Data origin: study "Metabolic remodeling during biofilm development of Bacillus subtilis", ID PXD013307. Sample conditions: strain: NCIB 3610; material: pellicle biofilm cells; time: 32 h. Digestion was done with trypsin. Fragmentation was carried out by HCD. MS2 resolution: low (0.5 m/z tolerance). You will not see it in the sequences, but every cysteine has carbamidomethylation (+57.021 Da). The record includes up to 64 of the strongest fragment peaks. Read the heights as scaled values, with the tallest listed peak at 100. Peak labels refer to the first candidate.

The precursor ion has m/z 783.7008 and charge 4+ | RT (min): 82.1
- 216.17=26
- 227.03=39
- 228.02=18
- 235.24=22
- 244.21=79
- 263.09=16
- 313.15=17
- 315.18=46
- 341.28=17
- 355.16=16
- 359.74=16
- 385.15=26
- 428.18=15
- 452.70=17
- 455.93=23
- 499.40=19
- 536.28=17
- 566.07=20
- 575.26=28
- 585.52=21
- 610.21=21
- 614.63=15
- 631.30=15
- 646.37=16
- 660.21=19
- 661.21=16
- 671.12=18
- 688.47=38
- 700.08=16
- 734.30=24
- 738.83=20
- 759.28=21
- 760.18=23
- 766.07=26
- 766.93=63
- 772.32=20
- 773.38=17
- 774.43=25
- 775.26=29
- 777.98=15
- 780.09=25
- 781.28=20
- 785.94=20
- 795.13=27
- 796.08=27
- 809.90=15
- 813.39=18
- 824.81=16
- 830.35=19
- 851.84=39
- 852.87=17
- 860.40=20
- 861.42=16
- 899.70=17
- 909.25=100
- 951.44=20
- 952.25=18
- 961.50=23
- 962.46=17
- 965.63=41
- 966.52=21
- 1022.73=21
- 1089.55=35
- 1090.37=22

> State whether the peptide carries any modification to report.
No, none.

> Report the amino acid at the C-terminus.
Lysine [K].

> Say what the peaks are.
| m/z | ion |
|---|---|
| 244.21 | y2 +PK |
| 315.18 | y3 +A |
| 428.18 | y4 +L |
| 575.26 | y5 +F |
| 688.47 | y6 +L |
| 759.28 | y7 +A |
| 860.40 | y8 +T |
| 961.50 | y9 +T |
| 1089.55 | y11 +GA |
| 772.32 | y16++ |
| 216.17 | b2 +SK |
| 830.35 | b8 |
| 738.83 | b14++ |
| 851.84 | b16++ +LI |
| 909.25 | b18++ +GG |
| 965.63 | b19++ +I |
| 313.15 | b3-H2O |
| 813.39 | b8-NH3 |
| 962.46 | y9 M+1 |
| 1090.37 | y11 M+1 |

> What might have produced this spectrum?
- SKDGINSKDFLIGTLIGGIIGATTALFLAPK (very high)

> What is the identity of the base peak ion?
m/z 909.25 is due to b18++, that is, the first 18 residues (SKDGINSKDFLIGTLIGG), charge 2+.

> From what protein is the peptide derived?
Uncharacterized protein YtxH (ytxH, P40780), residues 2 to 32.